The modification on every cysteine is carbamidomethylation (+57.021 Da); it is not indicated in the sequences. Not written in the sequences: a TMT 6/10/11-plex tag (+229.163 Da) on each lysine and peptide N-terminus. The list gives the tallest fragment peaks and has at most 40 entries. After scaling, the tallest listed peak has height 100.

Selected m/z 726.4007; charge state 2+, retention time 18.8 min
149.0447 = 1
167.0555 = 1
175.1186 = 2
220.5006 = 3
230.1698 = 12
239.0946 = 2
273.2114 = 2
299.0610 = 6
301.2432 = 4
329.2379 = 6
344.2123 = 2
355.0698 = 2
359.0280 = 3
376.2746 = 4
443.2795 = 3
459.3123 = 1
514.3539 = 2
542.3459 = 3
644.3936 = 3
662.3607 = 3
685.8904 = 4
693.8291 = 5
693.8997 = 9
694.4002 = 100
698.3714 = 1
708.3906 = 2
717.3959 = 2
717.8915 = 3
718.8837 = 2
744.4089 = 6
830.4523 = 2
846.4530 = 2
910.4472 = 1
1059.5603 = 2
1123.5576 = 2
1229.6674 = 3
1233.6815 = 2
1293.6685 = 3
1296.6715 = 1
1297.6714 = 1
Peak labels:
- 376.2746: y1 +K
- 708.3906: y4 +NAM(ox)
- 910.4472: y6 +SD
- 1123.5576: y8 +NV
- 329.2379: b1 +V
- 443.2795: b2 +N
- 542.3459: b3 +V
- 744.4089: b5 +SD
- 459.3123: y2-CH4SO
- 644.3936: y4-CH4SO
- 846.4530: y6-CH4SO
- 1059.5603: y8-CH4SO
- 301.2432: a1
- 514.3539: a3
- 694.4002: prec-CH4SO^2
- 717.3959: prec-H2O^2
- 717.8915: prec-NH3^2
- 230.1698: cleaved tag
Best match: VNVSDNAM(ox)K - secure, 99%
Formula: C55[13C]8H108N14[15N]2O20S; Theoretical neutral mass: 1450.7856 Da; Error: +0.9 ppm; Cleavages seen: 5 of 8

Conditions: The biological source of the sample is Oceanidesulfovibrio marinus. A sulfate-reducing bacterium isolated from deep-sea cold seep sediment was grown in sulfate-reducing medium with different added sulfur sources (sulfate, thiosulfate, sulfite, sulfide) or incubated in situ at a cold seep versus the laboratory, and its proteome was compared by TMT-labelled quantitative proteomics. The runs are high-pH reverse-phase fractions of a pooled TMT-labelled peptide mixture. The sample: run type: fraction series; strain: CS1; material: cells. Digestion was done with trypsin. Spectra were recorded on Q Exactive Plus using HCD fragmentation.